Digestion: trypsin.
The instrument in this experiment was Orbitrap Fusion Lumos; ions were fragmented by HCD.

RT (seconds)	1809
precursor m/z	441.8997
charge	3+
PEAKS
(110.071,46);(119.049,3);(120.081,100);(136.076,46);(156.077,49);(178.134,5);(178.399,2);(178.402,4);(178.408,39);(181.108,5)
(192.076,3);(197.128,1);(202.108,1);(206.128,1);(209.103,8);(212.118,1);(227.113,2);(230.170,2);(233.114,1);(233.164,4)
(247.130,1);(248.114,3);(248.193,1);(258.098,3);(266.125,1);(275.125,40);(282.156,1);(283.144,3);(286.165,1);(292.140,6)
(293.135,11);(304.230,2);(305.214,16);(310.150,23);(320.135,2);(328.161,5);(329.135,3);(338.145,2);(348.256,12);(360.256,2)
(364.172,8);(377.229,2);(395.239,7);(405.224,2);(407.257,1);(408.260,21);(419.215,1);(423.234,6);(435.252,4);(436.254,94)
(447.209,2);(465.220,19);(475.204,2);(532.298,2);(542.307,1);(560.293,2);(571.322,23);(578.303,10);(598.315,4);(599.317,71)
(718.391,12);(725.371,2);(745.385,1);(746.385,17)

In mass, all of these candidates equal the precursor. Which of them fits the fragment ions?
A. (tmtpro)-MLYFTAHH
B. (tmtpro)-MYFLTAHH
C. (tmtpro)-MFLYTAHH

Select B ((tmtpro)-MYFLTAHH). Number of matched b and y ions: 6 for A, 10 for B and 6 for C.

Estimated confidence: near certain, 99%
Fragment ions: Imm-H at 110.071, Imm-F at 120.081, Imm-Y at 136.076, y1 at 156.077, int AH-CO at 181.108, int AH at 209.103, y4^2+ at 233.114, y2-H2O at 275.125, int TAH-H2O at 292.140, y2 at 293.135, cleaved tag at 305.214, int TAH at 310.150, y3 at 364.172, a1 at 408.260, int LTAH at 423.234, b1 at 436.254, y4-H2O at 447.209, y4 at 465.220, y5-H2O at 560.293, a2 at 571.322, y5 at 578.303, b2 at 599.317, a3 at 718.391, y6 at 725.371, b3 at 746.385